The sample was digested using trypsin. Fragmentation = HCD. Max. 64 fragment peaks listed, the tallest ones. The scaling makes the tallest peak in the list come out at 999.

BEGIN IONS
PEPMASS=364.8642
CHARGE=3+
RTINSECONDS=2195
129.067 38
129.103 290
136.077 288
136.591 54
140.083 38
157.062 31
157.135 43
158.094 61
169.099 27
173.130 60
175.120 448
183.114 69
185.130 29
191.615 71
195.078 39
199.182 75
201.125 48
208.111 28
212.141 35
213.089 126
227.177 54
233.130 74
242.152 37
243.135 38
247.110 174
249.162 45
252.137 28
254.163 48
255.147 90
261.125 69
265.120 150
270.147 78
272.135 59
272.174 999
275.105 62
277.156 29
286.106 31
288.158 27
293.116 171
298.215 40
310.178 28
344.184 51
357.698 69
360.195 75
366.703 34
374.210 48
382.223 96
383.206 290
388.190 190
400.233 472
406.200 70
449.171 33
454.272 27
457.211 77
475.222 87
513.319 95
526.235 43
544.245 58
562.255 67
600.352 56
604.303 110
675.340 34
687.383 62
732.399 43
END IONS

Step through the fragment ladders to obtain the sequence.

The precursor ion (m/z 364.8642, charge 3+) has a neutral mass of 1091.571 Da.

The y series goes from the C-terminus, and its starting value is water plus a proton (19.018):
y1 175.120: +156.102 = R
y2 272.174: +97.054 = P
y3 400.233: +128.059 = Q
y4 513.319: +113.086 = L/I
y5 600.352: +87.033 = S
y6 687.383: +87.031 = S
End of the y ladder to MH+: 405.20 = a gap of unknown composition

b ladder from the N-terminus, baseline proton = 1.007:
b2 293.116: +292.109 = perhaps E + Y (order unknown)
b3 406.200: +113.084 = L/I

Result: {292.109}LSSLQPR, incomplete where a mass is shown. Leu and Ile weigh the same, so both are written L.

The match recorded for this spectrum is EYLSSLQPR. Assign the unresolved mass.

Gap 292.109 -> EY (292.106)
Total: 1091.561 Da calculated, 1091.571 Da from the precursor.

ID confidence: secure, 99%
Peak assignments:
136.077  imm. Y
136.591  y2^2
158.094  y1-17
173.130  int LS-28
175.120  y1
183.114  int LS-18
201.125  int LS
242.152  int LQ
249.162  int YL-28
254.163  y2-18
255.147  y2-17
265.120  a2
270.147  int LSS-18
272.174  y2
275.105  b2-18
277.156  int YL
288.158  int LSS
293.116  b2
382.223  y3-18
383.206  y3-17
388.190  b3-18
400.233  y3
406.200  b3
475.222  b4-18
513.319  y4
562.255  b5-18
600.352  y5
675.340  b6-18
687.383  y6